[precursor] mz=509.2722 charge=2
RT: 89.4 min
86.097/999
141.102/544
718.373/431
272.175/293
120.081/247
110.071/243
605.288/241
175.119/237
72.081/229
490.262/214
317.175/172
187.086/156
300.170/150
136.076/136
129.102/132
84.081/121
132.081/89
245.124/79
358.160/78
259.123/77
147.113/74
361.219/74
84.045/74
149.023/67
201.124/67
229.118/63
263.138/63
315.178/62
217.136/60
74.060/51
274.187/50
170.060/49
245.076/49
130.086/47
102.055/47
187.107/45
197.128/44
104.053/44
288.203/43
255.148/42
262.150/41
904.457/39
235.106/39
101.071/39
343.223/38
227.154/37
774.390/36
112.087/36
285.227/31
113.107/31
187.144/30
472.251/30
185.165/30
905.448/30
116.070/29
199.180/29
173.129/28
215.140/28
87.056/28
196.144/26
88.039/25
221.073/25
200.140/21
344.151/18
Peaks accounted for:
  175.119 y1
  262.150 y2
  361.219 y3
  490.262 y4
  605.288 y5
  718.373 y6
  904.457 y7
  300.170 b2
  245.124 y2-NH3
  472.251 y4-H2O
  272.175 a2
  187.107 int. VS
  201.124 int. ID-CO
  229.118 int. ID
  245.076 int. DE
  358.160 int. IDE
  72.081 immonium V
  84.045 immonium E-H2O
  86.097 immonium L/I
  88.039 immonium D
  102.055 immonium E
  112.087 immonium R-NH3
Candidate: LWIDEVSR (prob. 99%)
Theoretical neutral mass: 1016.5291 Da
Precursor mass error: +0.7 ppm
Backbone bonds with an ion: 7 of 7
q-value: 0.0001
Source protein: Putative synapsin (A0A3Q0KL50)
Location: 414-421
Protein's organism: Schistosoma mansoni
Observed mass: 1016.530 Da

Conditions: The origin of the sample is Schistosoma mansoni. Experimental condition: material: male head; time: adult, 45 days after mouse infection; sex: male. Protein digestion was performed with trypsin.